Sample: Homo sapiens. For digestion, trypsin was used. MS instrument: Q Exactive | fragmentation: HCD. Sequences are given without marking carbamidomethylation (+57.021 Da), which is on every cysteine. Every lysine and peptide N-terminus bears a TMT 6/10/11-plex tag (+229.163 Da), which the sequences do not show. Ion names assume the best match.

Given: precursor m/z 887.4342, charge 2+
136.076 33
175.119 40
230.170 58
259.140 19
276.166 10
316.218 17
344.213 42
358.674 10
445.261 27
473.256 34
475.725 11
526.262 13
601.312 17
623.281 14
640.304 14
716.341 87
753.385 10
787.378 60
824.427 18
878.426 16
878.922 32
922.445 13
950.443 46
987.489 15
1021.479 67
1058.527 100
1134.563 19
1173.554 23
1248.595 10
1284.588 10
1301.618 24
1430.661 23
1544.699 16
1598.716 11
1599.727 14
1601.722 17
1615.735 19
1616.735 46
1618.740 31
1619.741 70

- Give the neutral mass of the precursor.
  1772.854 Da, obtained as 2 × (m/z − 1.00728).

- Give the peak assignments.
  136.076 -> imm(Y) | 175.119 -> y1+ | 230.170 -> tag ion | 259.140 -> y2-NH3+ | 276.166 -> y2+ | 316.218 -> a1+ | 344.213 -> b1+ | 445.261 -> a2+ | 473.256 -> b2+ | 526.262 -> y4+ | 601.312 -> b3+ | 623.281 -> y5-NH3+ | 640.304 -> y5+ | 716.341 -> b4+ | 753.385 -> y6+ | 787.378 -> b5+ | 824.427 -> y7+ | 878.426 -> precursor-H2O++ | 878.922 -> precursor-NH3++ | 922.445 -> a6+ | 950.443 -> b6+ | 987.489 -> y8+ | 1021.479 -> b7+ | 1058.527 -> y9+ | 1134.563 -> b8+ | 1173.554 -> y10+ | 1248.595 -> b9+ | 1284.588 -> y11-NH3+ | 1301.618 -> y11+ | 1430.661 -> y12+

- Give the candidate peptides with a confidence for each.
  NEQDAYAINSYTR (0.99)

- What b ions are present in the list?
  b1, b2, b3, b4, b5, b6, b7, b8 and b9.